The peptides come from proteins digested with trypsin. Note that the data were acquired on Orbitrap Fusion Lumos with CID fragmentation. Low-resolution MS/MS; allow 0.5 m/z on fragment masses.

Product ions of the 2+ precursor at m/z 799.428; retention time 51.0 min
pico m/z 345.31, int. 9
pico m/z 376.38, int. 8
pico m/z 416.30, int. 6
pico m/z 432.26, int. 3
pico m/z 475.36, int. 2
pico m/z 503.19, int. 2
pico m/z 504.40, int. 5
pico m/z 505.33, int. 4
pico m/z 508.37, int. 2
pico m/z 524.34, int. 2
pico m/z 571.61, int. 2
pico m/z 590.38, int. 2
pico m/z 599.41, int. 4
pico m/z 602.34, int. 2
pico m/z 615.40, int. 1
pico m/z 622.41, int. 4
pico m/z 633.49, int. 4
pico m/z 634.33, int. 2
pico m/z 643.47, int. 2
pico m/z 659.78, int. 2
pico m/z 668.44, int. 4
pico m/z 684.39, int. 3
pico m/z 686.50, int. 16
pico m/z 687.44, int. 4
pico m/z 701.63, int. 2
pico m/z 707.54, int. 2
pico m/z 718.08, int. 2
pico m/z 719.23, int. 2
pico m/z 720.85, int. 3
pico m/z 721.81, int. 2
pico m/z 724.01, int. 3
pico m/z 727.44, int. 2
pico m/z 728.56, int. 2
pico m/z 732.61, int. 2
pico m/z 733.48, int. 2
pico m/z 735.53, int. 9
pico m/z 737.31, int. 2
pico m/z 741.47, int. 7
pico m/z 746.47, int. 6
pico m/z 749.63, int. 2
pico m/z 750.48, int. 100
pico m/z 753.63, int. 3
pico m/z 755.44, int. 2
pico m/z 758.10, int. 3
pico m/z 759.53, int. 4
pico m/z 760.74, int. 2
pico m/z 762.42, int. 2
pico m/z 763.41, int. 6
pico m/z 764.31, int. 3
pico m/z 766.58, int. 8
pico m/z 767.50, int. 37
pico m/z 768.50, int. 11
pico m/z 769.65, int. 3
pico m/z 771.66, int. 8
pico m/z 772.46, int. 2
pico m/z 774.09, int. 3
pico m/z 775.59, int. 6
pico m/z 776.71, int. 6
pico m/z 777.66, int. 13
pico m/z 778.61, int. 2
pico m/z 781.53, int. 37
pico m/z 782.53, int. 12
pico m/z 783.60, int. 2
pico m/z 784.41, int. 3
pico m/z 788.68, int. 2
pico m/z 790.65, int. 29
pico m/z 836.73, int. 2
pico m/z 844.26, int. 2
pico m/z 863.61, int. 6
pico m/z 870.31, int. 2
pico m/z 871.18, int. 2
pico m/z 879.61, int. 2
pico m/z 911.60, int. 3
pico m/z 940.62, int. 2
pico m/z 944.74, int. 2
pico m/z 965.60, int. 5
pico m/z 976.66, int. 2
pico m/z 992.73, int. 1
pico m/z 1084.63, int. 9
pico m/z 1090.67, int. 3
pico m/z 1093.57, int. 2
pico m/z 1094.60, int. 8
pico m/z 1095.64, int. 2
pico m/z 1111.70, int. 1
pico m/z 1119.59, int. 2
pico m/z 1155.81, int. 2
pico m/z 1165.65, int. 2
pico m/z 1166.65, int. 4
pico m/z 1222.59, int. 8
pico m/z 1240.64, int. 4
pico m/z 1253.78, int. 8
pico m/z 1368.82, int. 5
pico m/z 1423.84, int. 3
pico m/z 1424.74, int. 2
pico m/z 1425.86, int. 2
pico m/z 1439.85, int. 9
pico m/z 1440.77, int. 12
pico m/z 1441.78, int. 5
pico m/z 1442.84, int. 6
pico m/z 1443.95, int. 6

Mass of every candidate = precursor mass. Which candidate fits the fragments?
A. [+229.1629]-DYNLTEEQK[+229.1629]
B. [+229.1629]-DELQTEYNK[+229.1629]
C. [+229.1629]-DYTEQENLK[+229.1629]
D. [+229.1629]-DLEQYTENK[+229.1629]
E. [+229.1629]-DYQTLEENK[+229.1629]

A, [+229.1629]-DYNLTEEQK[+229.1629]. Ion matches (b and y): 17 for A, 5 for B, 7 for C, 5 for D and 7 for E.

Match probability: 99%
Peak assignments:
345.31	b1
376.38	y1
504.40	y2
622.41	b3
633.49	y3
634.33	y3 iso1
707.54	a4
735.53	b4
762.42	y4
790.65	prec-H2O^2
863.61	y5
965.60	b6
976.66	y6
1090.67	y7
1094.60	b7
1095.64	b7 iso1
1222.59	b8
1253.78	y8